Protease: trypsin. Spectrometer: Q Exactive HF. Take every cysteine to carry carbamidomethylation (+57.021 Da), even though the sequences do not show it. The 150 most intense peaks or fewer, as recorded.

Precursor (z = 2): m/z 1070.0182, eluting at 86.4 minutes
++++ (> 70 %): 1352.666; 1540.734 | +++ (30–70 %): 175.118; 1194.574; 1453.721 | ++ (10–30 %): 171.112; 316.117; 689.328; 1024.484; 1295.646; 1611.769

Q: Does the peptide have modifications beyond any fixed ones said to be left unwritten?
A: No modification to report.

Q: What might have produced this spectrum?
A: AVLDEASTGTGLTSFAEWQR
Estimated confidence: near certain

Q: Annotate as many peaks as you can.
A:
- b2, 171.112
- y1, 175.118
- y5, 689.328
- y8, 1024.484
- y10, 1194.574
- y11, 1295.646
- y12, 1352.666
- y13, 1453.721
- y14, 1540.734
- y15, 1611.769

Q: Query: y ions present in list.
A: y1, y5, y8, y10, y11, y12, y13, y14 and y15.